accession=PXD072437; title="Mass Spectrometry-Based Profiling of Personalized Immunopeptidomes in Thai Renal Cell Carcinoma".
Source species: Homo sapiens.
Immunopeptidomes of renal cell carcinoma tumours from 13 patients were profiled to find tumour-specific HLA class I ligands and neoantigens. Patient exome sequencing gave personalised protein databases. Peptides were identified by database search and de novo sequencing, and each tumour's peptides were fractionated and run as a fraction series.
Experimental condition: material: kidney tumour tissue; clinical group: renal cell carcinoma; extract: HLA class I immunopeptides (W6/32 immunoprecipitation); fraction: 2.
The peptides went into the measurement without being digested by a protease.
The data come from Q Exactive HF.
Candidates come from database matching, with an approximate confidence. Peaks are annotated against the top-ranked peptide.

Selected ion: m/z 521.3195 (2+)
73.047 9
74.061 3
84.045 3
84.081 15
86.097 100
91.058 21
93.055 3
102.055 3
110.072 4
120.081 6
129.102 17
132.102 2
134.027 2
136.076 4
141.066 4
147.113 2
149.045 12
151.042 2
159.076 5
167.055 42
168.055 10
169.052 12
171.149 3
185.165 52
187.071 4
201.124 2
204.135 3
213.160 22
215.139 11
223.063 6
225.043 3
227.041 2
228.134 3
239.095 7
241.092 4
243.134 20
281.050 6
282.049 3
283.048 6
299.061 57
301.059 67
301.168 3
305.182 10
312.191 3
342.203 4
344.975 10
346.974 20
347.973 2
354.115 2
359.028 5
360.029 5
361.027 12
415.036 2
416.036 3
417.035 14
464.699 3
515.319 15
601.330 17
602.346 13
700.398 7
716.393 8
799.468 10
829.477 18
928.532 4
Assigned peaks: 147.113 y1 +K | 204.135 y2 +G | 305.182 y3 +T | 515.319 y5 +PL | 602.346 y6 +S | 716.393 y7 +N | 829.477 y8 +L | 213.160 b2 +IV | 129.102 y1-H2O | 185.165 a2 | 312.191 internal PLT | 74.061 T immonium | 84.081 K-NH3 immonium | 86.097 L/I immonium
Assignment: IVLNSPLTGK
Confidence: 0.99
Chemical formula: C47H84N12O14 | Precursor error: +1.4 ppm | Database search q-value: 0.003 | Protein match: Protein Aster-C (GRAMD1C, Q8IYS0) | Protein positions: 386-395 | Taxon: Homo sapiens